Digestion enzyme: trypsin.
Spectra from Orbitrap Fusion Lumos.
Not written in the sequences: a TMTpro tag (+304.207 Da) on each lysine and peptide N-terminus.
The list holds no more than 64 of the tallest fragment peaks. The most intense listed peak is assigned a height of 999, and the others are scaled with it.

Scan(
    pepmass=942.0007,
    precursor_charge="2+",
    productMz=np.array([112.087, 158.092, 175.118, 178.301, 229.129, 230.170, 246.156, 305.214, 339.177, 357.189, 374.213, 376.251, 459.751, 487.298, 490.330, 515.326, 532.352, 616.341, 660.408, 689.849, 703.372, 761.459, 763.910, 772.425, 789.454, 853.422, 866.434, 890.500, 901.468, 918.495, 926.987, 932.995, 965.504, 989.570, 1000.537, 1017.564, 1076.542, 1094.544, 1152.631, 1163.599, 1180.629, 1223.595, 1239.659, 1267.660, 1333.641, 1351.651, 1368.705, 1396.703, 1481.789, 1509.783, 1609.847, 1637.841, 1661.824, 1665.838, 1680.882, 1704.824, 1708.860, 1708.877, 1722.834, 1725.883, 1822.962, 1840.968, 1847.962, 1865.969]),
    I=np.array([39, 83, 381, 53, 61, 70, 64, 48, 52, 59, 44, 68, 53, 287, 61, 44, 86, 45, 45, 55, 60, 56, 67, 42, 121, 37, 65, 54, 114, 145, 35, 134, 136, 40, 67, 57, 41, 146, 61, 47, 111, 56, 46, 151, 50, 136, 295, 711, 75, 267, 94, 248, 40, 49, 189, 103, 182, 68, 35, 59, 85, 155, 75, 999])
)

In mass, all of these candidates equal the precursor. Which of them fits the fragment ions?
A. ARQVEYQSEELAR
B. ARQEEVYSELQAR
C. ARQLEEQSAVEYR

Final answer: B, ARQEEVYSELQAR.

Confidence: very strong, 99%
Labelled peaks: 112.087 -> R-NH3 immonium, 158.092 -> y1-NH3, 175.118 -> y1, 229.129 -> y2-NH3, 246.156 -> y2, 305.214 -> intact tag, 357.189 -> y3-NH3, 374.213 -> y3, 376.251 -> b1, 487.298 -> y4, 515.326 -> b2-NH3, 532.352 -> b2, 616.341 -> y5, 660.408 -> b3, 689.849 -> b9-H2O 2+, 703.372 -> y6, 761.459 -> a4, 772.425 -> b4-NH3, 789.454 -> b4, 866.434 -> y7, 890.500 -> a5, 901.468 -> b5-NH3, 918.495 -> b5, 932.995 -> precursor-H2O 2+, 965.504 -> y8, 989.570 -> a6, 1000.537 -> b6-NH3, 1017.564 -> b6, 1076.542 -> y9-H2O, 1094.544 -> y9, 1152.631 -> a7, 1163.599 -> b7-NH3, 1180.629 -> b7, 1223.595 -> y10, 1239.659 -> a8, 1267.660 -> b8, 1333.641 -> y11-H2O, 1351.651 -> y11, 1368.705 -> a9, 1396.703 -> b9, 1481.789 -> a10, 1509.783 -> b10, 1609.847 -> a11, 1637.841 -> b11, 1680.882 -> a12, 1708.877 -> b12